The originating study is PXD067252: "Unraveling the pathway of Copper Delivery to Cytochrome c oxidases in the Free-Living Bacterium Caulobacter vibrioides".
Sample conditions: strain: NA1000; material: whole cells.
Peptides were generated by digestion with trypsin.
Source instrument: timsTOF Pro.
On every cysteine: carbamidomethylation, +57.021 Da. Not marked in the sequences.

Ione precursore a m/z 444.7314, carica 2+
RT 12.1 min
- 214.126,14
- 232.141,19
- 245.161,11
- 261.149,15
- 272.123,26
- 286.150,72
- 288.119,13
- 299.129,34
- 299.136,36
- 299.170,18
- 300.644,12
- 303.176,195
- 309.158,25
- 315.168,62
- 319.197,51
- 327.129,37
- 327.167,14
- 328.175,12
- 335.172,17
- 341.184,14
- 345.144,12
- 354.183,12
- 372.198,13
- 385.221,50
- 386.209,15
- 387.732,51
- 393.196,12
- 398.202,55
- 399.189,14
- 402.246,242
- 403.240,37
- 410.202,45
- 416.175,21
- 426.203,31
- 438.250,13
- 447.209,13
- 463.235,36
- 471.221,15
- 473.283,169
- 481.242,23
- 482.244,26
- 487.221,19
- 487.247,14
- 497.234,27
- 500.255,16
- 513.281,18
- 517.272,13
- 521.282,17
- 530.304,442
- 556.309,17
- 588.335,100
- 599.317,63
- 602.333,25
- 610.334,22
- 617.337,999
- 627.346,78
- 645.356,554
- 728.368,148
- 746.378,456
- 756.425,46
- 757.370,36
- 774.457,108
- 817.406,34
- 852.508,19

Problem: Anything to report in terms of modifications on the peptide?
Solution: No modification to report.

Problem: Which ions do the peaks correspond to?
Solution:
y2 +GR	232.14
y3 +A	303.18
y4 +V	402.25
y5 +A	473.28
y6 +G	530.30
y7 +S	617.34
y8 +E	746.38
y9 +A	817.41
b3 +AAE	272.12
b5 +SG	416.18
b6 +A	487.22
y3-NH3	286.15
y4-NH3	385.22
y6-NH3	513.28
y7-H2O	599.32
y8-H2O	728.37
internal AES	288.12
internal GAVA	299.17
internal SGAV	315.17

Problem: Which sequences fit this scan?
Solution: AAESGAVAGR
Posterior probability: 99%

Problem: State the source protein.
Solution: Arginine--tRNA ligase (argS, B8H4W0), residues 499 to 508.

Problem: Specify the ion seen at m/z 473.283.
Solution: That peak, m/z 473.283, is y5: the last 5 residues (AVAGR), charge 1+.

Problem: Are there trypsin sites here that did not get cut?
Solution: No missed cleavages.

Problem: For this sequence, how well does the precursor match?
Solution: Since the calculated m/z is 444.7303, the error works out to +2.4 ppm.